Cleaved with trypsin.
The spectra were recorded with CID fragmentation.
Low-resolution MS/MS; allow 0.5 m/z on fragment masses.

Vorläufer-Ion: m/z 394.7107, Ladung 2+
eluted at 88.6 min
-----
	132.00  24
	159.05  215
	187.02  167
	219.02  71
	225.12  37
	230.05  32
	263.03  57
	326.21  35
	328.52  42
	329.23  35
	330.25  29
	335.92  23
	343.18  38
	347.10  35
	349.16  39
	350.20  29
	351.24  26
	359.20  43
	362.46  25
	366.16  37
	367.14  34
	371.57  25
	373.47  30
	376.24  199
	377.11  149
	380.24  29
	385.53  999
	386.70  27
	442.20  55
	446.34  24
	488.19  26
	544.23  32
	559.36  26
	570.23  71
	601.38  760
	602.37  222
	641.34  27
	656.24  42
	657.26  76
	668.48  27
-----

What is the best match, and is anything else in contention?
1. NDIVQSL, probability 99%

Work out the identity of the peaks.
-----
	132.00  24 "y1"
	159.05  215 "unknown"
	187.02  167 "unknown"
	219.02  71 "y2"
	225.12  37 "unknown"
	230.05  32 "b2"
	263.03  57 "unknown"
	326.21  35 "b3-NH3"
	328.52  42 "unknown"
	329.23  35 "unknown"
	330.25  29 "unknown"
	335.92  23 "unknown"
	343.18  38 "b3"
	347.10  35 "y3"
	349.16  39 "unknown"
	350.20  29 "unknown"
	351.24  26 "unknown"
	359.20  43 "unknown"
	362.46  25 "unknown"
	366.16  37 "unknown"
	367.14  34 "unknown"
	371.57  25 "unknown"
	373.47  30 "unknown"
	376.24  199 "unknown"
	377.11  149 "unknown"
	380.24  29 "unknown"
	385.53  999 "prec-H2O(2+)"
	386.70  27 "unknown"
	442.20  55 "b4"
	446.34  24 "unknown"
	488.19  26 "unknown"
	544.23  32 "unknown"
	559.36  26 "y5"
	570.23  71 "b5"
	601.38  760 "unknown"
	602.37  222 "unknown"
	641.34  27 "unknown"
	656.24  42 "y6-H2O"
	657.26  76 "unknown"
	668.48  27 "unknown"
-----

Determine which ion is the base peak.
Ion: prec-H2O(2+). m/z: 385.53. Corresponds to the whole peptide after loss of water.

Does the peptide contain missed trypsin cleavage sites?
No missed cleavages.

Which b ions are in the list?
b2, b3, b4 and b5.